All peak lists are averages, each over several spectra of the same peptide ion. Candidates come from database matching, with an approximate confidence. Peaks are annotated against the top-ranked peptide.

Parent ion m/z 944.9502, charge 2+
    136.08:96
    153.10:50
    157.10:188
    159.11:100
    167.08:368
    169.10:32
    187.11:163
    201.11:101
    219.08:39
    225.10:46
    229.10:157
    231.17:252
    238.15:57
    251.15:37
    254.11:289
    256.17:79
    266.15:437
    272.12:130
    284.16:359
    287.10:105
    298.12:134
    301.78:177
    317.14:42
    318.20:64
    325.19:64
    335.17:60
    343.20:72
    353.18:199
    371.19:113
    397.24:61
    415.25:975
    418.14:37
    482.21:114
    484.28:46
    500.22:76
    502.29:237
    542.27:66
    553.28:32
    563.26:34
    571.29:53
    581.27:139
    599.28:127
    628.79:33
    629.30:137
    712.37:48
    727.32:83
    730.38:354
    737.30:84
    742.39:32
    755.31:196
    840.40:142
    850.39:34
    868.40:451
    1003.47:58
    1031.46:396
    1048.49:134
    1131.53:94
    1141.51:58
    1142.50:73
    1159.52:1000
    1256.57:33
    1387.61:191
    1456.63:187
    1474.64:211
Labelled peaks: 231.17: y2, 318.20: y3, 415.25: y4, 502.29: y5, 730.38: y7, 287.10: b3, 418.14: b4, 755.31: b7, 868.40: b8, 1031.46: b9, 1159.52: b10, 1256.57: b11, 628.79: b11^2, 1387.61: b12, 1474.64: b13, 397.24: y4-H2O, 484.28: y5-H2O, 712.37: y7-H2O, 737.30: b7-H2O, 850.39: b8-H2O, 1141.51: b10-H2O, 1142.50: b10-NH3, 1456.63: b13-H2O, 727.32: a7, 840.40: a8, 1003.47: a9, 1131.53: a10, 159.11: int SV-CO, 169.10: int SV-H2O, 187.11: int SV, 201.11: int PM-CO, 219.08: int MS, 225.10: int SH, 229.10: int PM, 251.15: int HL, 254.11: int SPS-H2O, 266.15: int PSV-H2O, 272.12: int SPS, 284.16: int PSV, 371.19: int SPSV, 500.22: int PMSPS, 542.27: int HLYQ, 599.28: int PMSPSV, 136.08: Imm-Y
Match: GNDMISHLYQPMSPSVL
Reliability: confident, 99%
Matched intensity: 78% | Protein match: Phosphoenolpyruvate-protein phosphotransferase (ptsI, P08839)

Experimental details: The material is from Escherichia coli. Fragmentation = HCD.